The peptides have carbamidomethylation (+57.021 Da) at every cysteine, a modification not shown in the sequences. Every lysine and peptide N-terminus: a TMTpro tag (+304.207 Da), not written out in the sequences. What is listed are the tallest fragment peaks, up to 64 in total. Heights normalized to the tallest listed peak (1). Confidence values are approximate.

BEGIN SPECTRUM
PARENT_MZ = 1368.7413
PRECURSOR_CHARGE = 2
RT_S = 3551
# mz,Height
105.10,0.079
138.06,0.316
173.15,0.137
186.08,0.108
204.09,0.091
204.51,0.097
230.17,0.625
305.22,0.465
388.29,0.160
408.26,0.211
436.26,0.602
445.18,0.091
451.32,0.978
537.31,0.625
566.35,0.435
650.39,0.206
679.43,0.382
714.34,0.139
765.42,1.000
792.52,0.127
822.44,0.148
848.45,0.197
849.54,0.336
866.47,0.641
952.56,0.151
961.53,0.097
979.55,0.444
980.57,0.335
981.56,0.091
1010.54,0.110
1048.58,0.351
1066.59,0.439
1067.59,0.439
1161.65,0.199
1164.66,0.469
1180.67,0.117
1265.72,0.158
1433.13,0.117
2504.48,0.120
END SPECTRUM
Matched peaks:
| m/z | ion |
|---|---|
| 305.22 | tag ion |
| 408.26 | a1 |
| 436.26 | b1 |
| 451.32 | y1 |
| 537.31 | b2 |
| 566.35 | y2 |
| 650.39 | b3 |
| 679.43 | y3 |
| 765.42 | b4 |
| 792.52 | y4 |
| 848.45 | b5-H2O |
| 849.54 | y5 |
| 866.47 | b5 |
| 961.53 | b6-H2O |
| 979.55 | b6 |
| 980.57 | y6 |
| 1048.58 | b7-H2O |
| 1066.59 | b7 |
| 1067.59 | b7 isotope |
| 1161.65 | b8-H2O |
| 1164.66 | y8 |
| 1265.72 | y9 |
Candidate: MTLDTLSIYETPSMGLLDK
Match probability: 99%
Could also be: none found
Elemental formula: C109[13C]14H204N22[15N]4O38S2
Calculated mass: 2735.4622 Da
Error: +2.1 ppm
Explained intensity: 77%
Backbone bonds with an ion: 15 of 18
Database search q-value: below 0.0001
Protein match: Eukaryotic translation initiation factor 3 subunit B (Eif3b, Q8JZQ9)
Organism: Mus musculus

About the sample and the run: This sample is of Mus musculus origin. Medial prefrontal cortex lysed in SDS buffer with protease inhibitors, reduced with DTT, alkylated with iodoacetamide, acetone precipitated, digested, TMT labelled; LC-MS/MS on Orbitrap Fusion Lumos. Proteolytic enzyme: trypsin. The instrument in this experiment was Orbitrap Fusion Lumos.